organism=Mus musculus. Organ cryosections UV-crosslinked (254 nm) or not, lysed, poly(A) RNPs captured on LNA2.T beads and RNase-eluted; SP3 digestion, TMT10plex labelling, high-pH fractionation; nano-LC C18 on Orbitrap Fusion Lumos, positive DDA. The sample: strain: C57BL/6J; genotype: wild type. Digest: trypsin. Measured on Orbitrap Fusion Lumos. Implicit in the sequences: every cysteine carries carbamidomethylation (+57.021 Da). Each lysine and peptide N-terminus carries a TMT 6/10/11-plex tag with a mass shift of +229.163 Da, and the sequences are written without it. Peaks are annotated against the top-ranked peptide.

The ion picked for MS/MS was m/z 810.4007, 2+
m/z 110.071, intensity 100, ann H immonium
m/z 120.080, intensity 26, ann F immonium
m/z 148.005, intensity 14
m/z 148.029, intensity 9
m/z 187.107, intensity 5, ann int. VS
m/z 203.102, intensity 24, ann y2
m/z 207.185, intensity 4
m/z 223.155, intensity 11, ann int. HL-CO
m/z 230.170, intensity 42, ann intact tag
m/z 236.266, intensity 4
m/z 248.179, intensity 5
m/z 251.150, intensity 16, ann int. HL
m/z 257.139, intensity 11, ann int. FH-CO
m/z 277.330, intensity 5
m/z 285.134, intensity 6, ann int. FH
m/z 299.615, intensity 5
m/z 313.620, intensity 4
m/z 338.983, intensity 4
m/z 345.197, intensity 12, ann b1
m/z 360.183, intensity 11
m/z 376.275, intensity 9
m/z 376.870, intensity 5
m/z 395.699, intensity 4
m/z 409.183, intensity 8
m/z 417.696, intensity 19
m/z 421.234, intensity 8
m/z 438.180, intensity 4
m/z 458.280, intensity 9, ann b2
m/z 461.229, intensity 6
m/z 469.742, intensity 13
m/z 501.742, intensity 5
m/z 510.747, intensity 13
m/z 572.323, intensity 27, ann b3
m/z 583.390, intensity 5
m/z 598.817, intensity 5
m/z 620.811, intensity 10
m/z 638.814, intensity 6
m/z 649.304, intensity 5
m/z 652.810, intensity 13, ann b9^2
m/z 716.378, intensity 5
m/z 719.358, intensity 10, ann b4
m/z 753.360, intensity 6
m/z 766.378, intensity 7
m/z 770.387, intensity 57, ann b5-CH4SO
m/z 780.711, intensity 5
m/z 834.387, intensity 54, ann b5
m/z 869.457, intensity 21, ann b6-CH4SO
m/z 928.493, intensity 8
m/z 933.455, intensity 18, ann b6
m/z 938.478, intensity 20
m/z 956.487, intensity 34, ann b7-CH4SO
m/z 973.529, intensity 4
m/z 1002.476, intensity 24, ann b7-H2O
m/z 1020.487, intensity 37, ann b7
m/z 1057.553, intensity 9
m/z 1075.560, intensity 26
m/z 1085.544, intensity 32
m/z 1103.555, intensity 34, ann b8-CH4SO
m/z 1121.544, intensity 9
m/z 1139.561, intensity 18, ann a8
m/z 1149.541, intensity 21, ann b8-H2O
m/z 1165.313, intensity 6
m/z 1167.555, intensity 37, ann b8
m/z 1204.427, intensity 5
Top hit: DLNM[Oxidation]DVSFHLPS, 99%
PTMs: oxidation on M4 | Backbone bonds with an ion: 10 of 11 | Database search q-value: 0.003 | Protein's organism: Mus musculus | Measured neutral mass: 1618.787 Da | Peptide ends: one end was not made by the enzyme | Order not shown by the fragments: P11-S12